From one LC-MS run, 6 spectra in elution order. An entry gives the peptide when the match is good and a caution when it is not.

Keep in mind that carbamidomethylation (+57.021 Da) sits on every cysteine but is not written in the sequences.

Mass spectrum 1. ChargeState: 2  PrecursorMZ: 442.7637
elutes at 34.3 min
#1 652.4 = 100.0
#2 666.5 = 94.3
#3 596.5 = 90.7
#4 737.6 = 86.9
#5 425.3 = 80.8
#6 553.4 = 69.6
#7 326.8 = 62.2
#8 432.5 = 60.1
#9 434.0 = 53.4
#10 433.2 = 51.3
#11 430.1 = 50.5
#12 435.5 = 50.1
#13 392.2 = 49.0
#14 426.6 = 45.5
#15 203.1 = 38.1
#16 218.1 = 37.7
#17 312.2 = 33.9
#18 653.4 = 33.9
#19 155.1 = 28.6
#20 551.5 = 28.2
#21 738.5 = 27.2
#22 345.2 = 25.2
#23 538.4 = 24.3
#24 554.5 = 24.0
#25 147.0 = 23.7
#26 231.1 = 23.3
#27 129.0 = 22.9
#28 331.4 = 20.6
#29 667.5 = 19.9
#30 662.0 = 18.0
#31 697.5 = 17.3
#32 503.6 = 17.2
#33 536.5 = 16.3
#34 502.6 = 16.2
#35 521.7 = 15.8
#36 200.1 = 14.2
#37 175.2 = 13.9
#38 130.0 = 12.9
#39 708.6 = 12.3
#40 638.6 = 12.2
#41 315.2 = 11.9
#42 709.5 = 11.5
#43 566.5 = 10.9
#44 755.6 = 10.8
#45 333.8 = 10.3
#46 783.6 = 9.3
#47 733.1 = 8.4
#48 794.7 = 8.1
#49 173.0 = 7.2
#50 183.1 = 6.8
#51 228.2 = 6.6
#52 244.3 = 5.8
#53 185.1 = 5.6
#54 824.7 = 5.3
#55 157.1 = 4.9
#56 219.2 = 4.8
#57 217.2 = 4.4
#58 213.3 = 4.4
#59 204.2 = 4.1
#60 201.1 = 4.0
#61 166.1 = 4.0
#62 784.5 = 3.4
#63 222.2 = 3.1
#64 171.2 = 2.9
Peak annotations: 129.0: y1-H2O, 147.0: y1, 200.1: y2-H2O, 217.2: b2, 218.1: y2, 315.2: y3, 345.2: b3, 434.0: parent-H2O 2+, 755.6: y7
Call: ESKKPPAK
Match confidence: 90%
Competing matches: none in contention
Modifications: none; Calculated mass: 883.5127 Da; Mass error: +0.1 ppm

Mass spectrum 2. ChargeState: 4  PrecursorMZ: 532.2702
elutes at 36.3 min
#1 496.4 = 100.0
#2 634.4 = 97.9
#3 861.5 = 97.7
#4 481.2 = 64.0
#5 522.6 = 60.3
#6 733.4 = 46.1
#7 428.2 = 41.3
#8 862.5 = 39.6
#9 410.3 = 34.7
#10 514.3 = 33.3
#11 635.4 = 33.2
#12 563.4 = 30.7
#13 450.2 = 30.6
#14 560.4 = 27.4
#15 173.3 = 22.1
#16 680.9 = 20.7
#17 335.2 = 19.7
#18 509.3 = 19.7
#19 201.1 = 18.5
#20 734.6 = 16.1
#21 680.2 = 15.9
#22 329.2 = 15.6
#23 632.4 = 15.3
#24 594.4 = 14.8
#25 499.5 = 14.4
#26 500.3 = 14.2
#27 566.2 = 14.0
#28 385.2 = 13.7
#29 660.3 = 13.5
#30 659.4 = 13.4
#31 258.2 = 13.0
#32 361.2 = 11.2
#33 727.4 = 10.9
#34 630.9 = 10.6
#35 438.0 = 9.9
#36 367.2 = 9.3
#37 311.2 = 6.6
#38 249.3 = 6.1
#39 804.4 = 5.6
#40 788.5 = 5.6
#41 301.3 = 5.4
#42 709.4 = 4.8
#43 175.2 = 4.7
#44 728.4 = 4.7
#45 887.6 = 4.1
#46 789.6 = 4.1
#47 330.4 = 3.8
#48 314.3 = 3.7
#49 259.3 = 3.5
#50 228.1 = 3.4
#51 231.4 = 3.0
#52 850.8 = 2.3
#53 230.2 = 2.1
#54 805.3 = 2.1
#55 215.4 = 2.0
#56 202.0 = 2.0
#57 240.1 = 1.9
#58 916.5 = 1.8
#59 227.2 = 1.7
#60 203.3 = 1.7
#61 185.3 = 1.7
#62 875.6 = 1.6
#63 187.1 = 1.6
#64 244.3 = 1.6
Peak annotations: 175.2: y1, 361.2: y3, 385.2: b6-H2O, 594.4: y19 3+, 659.4: b10, 660.3: y6
Call: SGGGSGGGAARPVSPSPSVLSEGR
Match confidence: 75%
Competing matches: none in contention

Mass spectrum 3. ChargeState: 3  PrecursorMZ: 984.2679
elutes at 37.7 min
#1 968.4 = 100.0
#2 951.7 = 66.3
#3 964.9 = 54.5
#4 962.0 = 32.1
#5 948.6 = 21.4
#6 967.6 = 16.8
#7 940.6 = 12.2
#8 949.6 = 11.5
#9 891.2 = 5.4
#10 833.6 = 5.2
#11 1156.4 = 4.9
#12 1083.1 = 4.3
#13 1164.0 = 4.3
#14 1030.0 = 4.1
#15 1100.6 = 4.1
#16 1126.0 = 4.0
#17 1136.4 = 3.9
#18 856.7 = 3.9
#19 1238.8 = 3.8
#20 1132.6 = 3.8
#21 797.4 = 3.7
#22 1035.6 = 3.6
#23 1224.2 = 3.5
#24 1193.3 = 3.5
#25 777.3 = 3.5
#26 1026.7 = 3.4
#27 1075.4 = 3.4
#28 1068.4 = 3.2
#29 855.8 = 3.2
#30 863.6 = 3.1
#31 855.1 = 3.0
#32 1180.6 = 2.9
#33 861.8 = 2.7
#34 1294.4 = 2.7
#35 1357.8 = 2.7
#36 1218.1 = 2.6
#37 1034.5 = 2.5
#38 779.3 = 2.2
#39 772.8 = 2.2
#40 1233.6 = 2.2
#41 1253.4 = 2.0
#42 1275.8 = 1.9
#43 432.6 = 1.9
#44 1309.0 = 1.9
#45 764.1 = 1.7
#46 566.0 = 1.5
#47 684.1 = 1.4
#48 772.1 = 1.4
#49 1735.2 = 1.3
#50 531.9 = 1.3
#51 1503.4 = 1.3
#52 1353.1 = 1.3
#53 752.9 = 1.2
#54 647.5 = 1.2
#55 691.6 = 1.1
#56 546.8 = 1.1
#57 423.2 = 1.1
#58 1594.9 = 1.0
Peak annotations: 772.8: y14 2+, 863.6: y7-NH3, 951.7: y8, 962.0: y18-H2O 2+ or y18-NH3 2+
Call: (ac)-M(ox)KTPGVLLLILGLLASSSFAIIRIPLR
Match confidence: 60%
Competing matches: none in contention

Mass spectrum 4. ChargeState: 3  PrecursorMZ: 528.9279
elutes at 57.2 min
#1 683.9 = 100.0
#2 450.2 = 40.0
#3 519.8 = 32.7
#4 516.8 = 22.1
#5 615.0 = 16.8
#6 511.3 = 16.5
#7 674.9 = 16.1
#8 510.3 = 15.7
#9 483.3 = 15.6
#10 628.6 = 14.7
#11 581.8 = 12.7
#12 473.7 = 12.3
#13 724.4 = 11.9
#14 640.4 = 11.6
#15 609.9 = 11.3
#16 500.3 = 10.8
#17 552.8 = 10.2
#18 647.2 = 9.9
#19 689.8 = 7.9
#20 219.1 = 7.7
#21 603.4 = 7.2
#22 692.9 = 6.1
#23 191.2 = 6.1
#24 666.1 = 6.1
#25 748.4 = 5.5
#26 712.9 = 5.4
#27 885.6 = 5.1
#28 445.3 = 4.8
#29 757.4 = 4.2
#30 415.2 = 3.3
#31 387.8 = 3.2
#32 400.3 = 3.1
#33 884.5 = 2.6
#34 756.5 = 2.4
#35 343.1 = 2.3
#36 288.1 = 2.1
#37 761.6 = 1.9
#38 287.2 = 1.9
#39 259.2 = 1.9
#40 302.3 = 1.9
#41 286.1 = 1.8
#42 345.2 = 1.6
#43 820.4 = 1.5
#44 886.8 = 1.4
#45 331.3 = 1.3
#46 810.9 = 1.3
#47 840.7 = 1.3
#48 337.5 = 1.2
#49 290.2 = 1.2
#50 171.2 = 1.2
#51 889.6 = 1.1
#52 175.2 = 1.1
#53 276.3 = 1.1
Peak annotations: 510.3: b11-H2O 2+, 519.8: b11 2+, 666.1: b6, 748.4: y15-H2O 2+, 757.4: y15 2+
Call: ATIHENTGAAALTMSP
Match confidence: 90%
Competing matches: none in contention
Modifications: none; Calculated mass: 1583.7614 Da; Mass error: +0.3 ppm

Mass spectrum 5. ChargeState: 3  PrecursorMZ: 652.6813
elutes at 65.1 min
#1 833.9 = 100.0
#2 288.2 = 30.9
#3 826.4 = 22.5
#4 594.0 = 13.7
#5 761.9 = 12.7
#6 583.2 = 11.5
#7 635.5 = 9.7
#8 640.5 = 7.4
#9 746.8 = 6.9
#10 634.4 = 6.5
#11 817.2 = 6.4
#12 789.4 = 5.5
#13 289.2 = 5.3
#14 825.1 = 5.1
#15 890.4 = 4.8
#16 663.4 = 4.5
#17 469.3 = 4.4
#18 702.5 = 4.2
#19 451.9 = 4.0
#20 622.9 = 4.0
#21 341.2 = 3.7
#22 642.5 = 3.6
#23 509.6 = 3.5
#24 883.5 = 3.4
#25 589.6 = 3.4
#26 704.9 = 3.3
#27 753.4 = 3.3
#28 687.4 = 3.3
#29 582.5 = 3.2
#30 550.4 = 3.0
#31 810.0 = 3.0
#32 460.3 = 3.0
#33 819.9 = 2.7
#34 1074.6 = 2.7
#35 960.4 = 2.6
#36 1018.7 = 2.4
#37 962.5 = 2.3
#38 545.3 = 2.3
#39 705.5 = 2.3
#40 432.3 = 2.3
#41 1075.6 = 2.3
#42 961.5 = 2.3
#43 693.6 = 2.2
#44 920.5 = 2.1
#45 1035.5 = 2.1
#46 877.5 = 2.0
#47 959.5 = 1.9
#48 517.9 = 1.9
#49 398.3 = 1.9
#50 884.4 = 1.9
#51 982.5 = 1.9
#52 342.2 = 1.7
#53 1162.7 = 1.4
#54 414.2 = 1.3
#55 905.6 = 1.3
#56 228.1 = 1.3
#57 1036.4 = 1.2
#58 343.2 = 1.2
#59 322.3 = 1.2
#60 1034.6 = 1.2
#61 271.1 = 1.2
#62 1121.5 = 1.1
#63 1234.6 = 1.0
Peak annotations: 460.3: y4-H2O, 583.2: y10 2+, 635.5: a5, 663.4: b5, 704.9: y12 2+, 761.9: y13 2+, 920.5: b7
Call: DYRIDEKNFVVVMVTK
Match confidence: 90%
Competing matches: none in contention
Modifications: none; Calculated mass: 1955.0186 Da; Mass error: +1.8 ppm

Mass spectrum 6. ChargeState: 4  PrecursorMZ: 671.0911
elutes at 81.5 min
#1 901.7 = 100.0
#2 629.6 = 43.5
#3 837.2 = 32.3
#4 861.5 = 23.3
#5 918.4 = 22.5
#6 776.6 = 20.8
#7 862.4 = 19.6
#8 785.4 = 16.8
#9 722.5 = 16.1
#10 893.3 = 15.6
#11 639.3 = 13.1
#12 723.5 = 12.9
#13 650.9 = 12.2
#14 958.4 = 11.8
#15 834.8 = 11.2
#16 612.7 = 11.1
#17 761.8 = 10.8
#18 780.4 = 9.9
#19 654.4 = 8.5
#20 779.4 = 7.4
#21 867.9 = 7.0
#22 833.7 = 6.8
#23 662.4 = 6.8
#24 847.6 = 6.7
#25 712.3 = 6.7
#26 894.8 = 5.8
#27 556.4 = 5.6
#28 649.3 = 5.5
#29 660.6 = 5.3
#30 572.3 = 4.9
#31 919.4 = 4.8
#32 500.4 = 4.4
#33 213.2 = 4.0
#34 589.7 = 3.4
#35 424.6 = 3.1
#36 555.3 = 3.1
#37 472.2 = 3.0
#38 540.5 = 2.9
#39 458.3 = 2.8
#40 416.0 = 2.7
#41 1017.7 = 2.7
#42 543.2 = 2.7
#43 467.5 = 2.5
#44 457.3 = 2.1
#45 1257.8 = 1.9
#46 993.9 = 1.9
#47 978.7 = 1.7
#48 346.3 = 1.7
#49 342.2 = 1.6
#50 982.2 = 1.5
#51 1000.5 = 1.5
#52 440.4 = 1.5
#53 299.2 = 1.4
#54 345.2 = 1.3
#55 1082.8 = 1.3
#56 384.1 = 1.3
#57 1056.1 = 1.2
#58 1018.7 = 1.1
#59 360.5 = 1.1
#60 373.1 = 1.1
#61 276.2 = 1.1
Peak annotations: 458.3: b4, 555.3: b5-NH3, 572.3: b5, 612.7: y16 3+, 761.8: b13 2+, 776.6: y13 2+, 847.6: b7, 861.5: y15 2+, 918.4: y16 2+, 1017.7: b9, 1018.7: b9 isotope
Call: NTEINFQLGIEFDEVTADDRKVK
Match confidence: 90%
Competing matches: none in contention
Modifications: none; Calculated mass: 2680.3344 Da; Mass error: +0.3 ppm

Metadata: The enzyme used for digestion was trypsin. Fragment masses are of low resolution, good to about 0.5 m/z.